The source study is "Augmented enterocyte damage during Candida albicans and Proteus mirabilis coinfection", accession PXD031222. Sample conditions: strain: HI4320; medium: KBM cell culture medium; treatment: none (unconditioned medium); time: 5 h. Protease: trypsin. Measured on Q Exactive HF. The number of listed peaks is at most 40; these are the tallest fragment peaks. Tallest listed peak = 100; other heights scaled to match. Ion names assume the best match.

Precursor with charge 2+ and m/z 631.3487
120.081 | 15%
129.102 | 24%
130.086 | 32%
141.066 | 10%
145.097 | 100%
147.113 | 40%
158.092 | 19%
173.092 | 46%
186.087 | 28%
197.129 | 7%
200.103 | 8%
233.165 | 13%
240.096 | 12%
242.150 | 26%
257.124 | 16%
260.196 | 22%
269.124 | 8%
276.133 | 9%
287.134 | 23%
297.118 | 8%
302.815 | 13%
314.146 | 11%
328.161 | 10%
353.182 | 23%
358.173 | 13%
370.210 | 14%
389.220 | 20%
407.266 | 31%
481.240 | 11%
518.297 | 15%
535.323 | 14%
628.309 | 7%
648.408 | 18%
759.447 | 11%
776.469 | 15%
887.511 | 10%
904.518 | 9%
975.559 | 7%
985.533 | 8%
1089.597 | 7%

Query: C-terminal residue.
The residue is lysine (K).

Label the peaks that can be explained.
imm. F 120.081, y1-H2O 129.102, y1-NH3 130.086, a2 145.097, y1 147.113, internal AN-CO 158.092, b2 173.092, internal AN 186.087, internal AQ 200.103, internal QL 242.150, internal QQ 257.124, y2 260.196, b3-H2O 269.124, internal QF 276.133, b3 287.134, internal NAQ 314.146, internal AQQ 328.161, b4 358.173, internal QQL 370.210, internal LQF 389.220, y3 407.266, y4-NH3 518.297, y4 535.323, y5 648.408, y6-NH3 759.447, y6 776.469, y7 904.518, y8 975.559, y9 1089.597

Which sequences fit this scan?
TANAQQLQFIK
Match confidence: very high, 99%
Also possible: -

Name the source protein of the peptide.
Adenine phosphoribosyltransferase (apt, B4EU76, Proteus mirabilis), residues 2 to 12.

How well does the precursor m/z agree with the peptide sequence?
theoretical_mz=631.3486; error=+0.2 ppm.

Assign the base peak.
The peak at m/z 145.097 is assigned to a2, which represents the first 2 residues (TA), charge 1+, minus CO.

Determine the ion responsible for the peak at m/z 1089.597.
The ion at m/z 1089.597 is y9, corresponding to the last 9 residues (NAQQLQFIK), charge 1+.